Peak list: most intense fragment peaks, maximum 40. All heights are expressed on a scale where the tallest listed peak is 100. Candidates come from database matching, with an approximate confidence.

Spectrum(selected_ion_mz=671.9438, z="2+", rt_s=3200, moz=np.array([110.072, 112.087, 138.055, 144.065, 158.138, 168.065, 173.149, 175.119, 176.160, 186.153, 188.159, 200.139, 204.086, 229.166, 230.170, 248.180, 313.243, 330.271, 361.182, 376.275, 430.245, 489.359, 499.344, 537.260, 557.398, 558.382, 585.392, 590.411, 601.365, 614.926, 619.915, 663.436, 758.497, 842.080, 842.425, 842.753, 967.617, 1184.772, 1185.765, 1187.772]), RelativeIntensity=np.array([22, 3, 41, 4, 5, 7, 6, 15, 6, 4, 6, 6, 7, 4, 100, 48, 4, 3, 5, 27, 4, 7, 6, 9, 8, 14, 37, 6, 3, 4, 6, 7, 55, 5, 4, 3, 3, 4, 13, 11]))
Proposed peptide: NLK[+229.1629]PATIK[+229.1629]
ID confidence: 0.99
Alternative assignments: none found
Modifications: a TMT 6/10/11-plex tag on K3 and a TMT 6/10/11-plex tag on K8
Elemental formula: C56[13C]8H113N13[15N]2O15
Calculated mass: 1341.8750 Da
Error: -1.4 ppm
Intensity explained: 51%
Neutral mass: 1341.873 Da
Order taken from the database: P4-A5
Peak annotations: 230.170 cleaved tag; 758.497 y5; 585.392 b3; 376.275 y1; 558.382 y6^2; 557.398 a3; 663.436 p-17^2; 489.359 y2; 590.411 y3; 200.139 a2; 614.926 y7^2; 967.617 b7

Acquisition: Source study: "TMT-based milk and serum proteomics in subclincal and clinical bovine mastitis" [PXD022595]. Organism of origin: Bos taurus. The sample: material: serum. Digestion of the proteins employed trypsin. Which instrument? Q Exactive.